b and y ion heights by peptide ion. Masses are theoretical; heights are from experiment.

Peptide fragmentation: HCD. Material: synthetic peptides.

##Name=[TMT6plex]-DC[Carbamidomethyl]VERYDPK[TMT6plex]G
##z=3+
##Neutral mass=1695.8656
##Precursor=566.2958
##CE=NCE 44
# ProductMz	Relative intensity	Annotation
530.350	100	y3
584.269	62	b7²⁺
505.228	31	b2
345.197	23	b1
604.296	21	b3
433.297	19	y2
445.224	17	b5²⁺
733.339	16	b4
676.845	5	y9²⁺
526.755	4	b6²⁺
645.377	4	y4
265.679	3	y3²⁺
482.774	3	y6²⁺
1167.530	3	b7
808.440	2	y5
596.830	1	y8²⁺
$$$$

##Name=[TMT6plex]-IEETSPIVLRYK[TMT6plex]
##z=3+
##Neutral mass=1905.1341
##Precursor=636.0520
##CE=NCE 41
# ProductMz	Relative intensity	Annotation
789.419	100	b5
539.339	74	y2
782.451	55	y11²⁺
376.276	52	y1
601.339	43	b3
472.297	40	b2
1117.729	39	y7
702.387	37	b4
999.556	37	b7
343.254	36	b1
653.408	28	y9²⁺
559.368	24	y7²⁺
717.930	19	y10²⁺
1204.761	18	y8
602.884	15	y8²⁺
1305.809	15	y9
1098.624	12	b8
1563.894	11	y11
808.524	10	y4
907.593	10	y5
695.440	8	y3
1434.852	8	y10
404.766	7	y4²⁺
454.300	5	y5²⁺
886.472	5	b6
1020.677	5	y6
1211.708	5	b9
348.224	2	y3²⁺
$$$$

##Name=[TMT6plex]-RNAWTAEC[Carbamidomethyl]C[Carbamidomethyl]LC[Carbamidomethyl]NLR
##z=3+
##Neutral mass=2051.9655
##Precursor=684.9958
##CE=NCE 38
# ProductMz	Relative intensity	Annotation
175.119	100	y1
562.277	71	y4
529.783	69	b7²⁺
429.743	62	b5²⁺
995.422	58	y7
675.361	53	y5
835.391	50	y6
689.813	43	b9²⁺
465.261	42	b6²⁺
609.798	36	b8²⁺
1124.465	35	y8
1195.502	28	y9
286.179	26	b3²⁺
379.219	26	b4²⁺
402.246	23	y3
250.661	21	b2²⁺
746.355	18	b10²⁺
288.203	16	y2
757.431	16	b4
193.639	13	b1²⁺
1296.549	12	y10
386.271	11	b1
571.351	10	b3
858.478	10	b5
883.392	10	b12²⁺
1058.558	10	b7
929.515	8	b6
826.371	7	b11²⁺
500.314	6	b2
498.215	5	y7²⁺
1482.629	3	y11
$$$$

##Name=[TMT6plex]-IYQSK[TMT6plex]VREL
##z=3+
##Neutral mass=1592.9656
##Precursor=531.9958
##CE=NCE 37
# ProductMz	Relative intensity	Annotation
539.837	100	b5²⁺
626.367	60	y8²⁺
589.371	50	b6²⁺
343.254	40	b1
506.318	30	b2
634.376	15	b3
132.102	10	y1
417.246	10	y3
516.314	10	y4
544.835	10	y7²⁺
437.290	5	y5²⁺
480.806	5	y6²⁺
$$$$

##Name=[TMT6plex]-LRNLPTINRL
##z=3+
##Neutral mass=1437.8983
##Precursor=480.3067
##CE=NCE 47
# ProductMz	Relative intensity	Annotation
250.181	100	b2²⁺
713.430	66	y6
307.203	62	b3²⁺
343.254	55	b1
402.246	41	y3
616.378	39	y5
462.795	38	b6²⁺
363.745	32	b4²⁺
132.102	30	y1
515.330	22	y4
412.271	19	b5²⁺
576.359	14	b8²⁺
613.398	12	b3
288.203	11	y2
499.355	9	b2
924.583	8	b6
826.515	6	y7
940.557	6	y8
470.782	5	y8²⁺
548.833	5	y9²⁺
726.482	5	b4
357.219	4	y6²⁺
519.337	4	b7²⁺
823.535	2	b5
$$$$

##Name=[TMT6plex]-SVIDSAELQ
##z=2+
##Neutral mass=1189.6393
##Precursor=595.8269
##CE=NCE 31
# ProductMz	Relative intensity	Annotation
931.493	100	b7
147.076	36	y1
802.451	28	b6
644.382	21	b4
1044.578	18	b8
260.160	16	y2
731.414	16	b5
529.355	8	b3
416.271	7	b2
317.202	2	b1
$$$$

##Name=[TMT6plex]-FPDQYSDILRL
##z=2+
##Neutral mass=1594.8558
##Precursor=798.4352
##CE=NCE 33
# ProductMz	Relative intensity	Annotation
377.239	100	b1
1219.632	69	y10
514.371	58	y4
589.318	58	b3
1082.499	47	b7
1007.552	42	y8
732.888	30	b10²⁺
717.377	13	b4
401.287	11	y3
1195.583	9	b8
1122.579	7	y9
880.440	6	b5
288.203	5	y2
610.320	4	y10²⁺
879.493	4	y7
1308.667	4	b9
474.291	3	b2
629.398	3	y5
716.430	3	y6
967.472	3	b6
$$$$

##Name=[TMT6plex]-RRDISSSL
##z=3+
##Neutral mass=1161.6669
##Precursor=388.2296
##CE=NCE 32
# ProductMz	Relative intensity	Annotation
132.102	100	y1
329.203	68	b3²⁺
472.777	42	b6²⁺
219.134	34	y2
516.293	32	b7²⁺
429.261	25	b5²⁺
271.690	21	b2²⁺
385.745	13	b4²⁺
386.271	9	b1
393.198	1	y4
$$$$

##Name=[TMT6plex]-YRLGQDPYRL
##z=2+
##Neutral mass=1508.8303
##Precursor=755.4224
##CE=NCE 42
# ProductMz	Relative intensity	Annotation
548.319	100	y4
962.526	60	b6
481.766	32	b6²⁺
549.335	24	b2
393.234	8	b1
288.203	7	y2
847.499	7	b5
530.293	4	b7²⁺
719.440	4	b4
961.510	4	y8
424.253	2	b5²⁺
451.266	2	y3
611.825	2	b8²⁺
1222.642	2	b8
$$$$

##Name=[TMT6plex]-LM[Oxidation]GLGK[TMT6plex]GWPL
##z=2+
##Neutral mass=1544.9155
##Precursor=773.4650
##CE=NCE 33
# ProductMz	Relative intensity	Annotation
659.391	100	b8²⁺
229.155	31	y2
343.254	28	b1
660.395	26	b4
566.352	14	b7²⁺
537.841	11	b6²⁺
717.417	10	b5
490.290	7	b2
886.535	5	y6
1056.640	4	y8
707.918	3	b9²⁺
1317.775	3	b8
415.234	2	y3
547.311	2	b3
829.513	2	y5
1203.676	2	y9
$$$$

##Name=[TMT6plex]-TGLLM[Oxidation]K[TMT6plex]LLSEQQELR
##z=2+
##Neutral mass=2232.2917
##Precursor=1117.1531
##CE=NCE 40
# ProductMz	Relative intensity	Annotation
501.323	100	b3
175.119	78	y1
288.203	77	y2
388.239	64	b2
673.363	62	y5
614.407	56	b4
889.437	41	y7
1115.605	41	y9
1002.521	37	y8
331.218	35	b1
802.405	19	y6
1472.863	19	y10
545.304	13	y4
736.935	13	y10²⁺
417.246	9	y3
1118.701	4	b6
$$$$

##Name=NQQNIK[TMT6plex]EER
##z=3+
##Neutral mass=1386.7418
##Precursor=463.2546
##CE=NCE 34
# ProductMz	Relative intensity	Annotation
573.327	100	y7²⁺
509.298	77	y6²⁺
395.735	46	y4²⁺
175.119	38	y1
304.162	31	y2
243.109	15	b2
433.204	15	y3
637.357	8	y8²⁺
$$$$

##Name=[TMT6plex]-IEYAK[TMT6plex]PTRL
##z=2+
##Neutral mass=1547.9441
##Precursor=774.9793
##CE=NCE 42
# ProductMz	Relative intensity	Annotation
472.297	100	b2
343.254	91	b1
1206.704	65	y8
486.303	58	y4
1077.662	55	y7
635.360	52	b3
706.397	43	b4
532.331	28	b5²⁺
914.598	25	y6
1063.655	22	b5
288.203	21	y2
709.432	16	b8²⁺
539.335	14	y7²⁺
$$$$

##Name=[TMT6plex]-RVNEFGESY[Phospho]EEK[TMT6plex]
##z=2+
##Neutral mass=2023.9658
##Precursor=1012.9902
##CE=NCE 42
# ProductMz	Relative intensity	Annotation
376.276	100	y1
386.271	78	b1
505.318	41	y2
1061.558	32	b7
599.383	29	b3
728.425	28	b4
485.340	25	b2
634.361	14	y3
932.515	11	b6
1150.487	9	y7
1297.555	9	y8
$$$$